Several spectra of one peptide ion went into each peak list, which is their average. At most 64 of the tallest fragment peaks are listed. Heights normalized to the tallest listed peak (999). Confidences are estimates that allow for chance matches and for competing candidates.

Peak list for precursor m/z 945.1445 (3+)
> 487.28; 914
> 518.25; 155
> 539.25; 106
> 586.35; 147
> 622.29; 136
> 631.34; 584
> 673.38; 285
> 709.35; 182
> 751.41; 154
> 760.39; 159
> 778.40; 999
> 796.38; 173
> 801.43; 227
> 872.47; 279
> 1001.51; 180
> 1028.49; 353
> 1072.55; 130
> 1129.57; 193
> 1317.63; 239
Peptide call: PTTAFLFPGQGAQTVGMGAEAQSVPAATK [fairly confident]
Cleavages seen: 12 of 28; Order taken from the database: P1-F5, P8-V15, G16-M17, P25-K29
Interpreted peaks: y5 487.28, y6 586.35, y7 673.38, y8 801.43, y9 872.47, y10 1001.51, y11 1072.55, y12 1129.57, y14 1317.63, y22²⁺ 1028.49, b5 518.25, b6 631.34, b7 778.40, y13-NH3²⁺ 622.29, b7-H2O 760.39, internal PGQGAQ 539.25

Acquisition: The specimen is from Zea mays. Peptides were fragmented with CID.